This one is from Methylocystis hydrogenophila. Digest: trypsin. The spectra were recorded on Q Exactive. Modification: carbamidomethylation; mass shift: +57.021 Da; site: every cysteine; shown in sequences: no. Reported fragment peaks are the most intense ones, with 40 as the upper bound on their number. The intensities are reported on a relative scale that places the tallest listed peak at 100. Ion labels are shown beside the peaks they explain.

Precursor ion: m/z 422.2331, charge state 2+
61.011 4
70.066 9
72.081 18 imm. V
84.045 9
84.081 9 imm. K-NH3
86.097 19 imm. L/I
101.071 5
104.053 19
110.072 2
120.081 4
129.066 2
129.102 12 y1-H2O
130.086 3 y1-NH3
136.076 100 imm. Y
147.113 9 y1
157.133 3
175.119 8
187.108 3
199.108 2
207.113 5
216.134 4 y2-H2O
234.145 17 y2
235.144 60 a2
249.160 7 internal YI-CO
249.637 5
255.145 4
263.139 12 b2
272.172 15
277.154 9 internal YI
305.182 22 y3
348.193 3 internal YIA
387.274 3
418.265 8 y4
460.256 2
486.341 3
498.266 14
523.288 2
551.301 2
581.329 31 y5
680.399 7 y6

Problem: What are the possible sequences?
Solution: {"YVYIASK": "99%"}

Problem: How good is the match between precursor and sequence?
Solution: Theoretical m/z 422.2342; mass error -2.6 ppm.

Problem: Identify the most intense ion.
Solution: m/z 136.076 = imm. Y; the immonium ion of tyrosine.

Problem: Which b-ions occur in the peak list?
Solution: b2.

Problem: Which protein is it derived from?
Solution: PTS sugar transporter subunit IIA (EHO51_12715, A0A3G8M6B0, Methylocystis rosea), residues 122 to 128.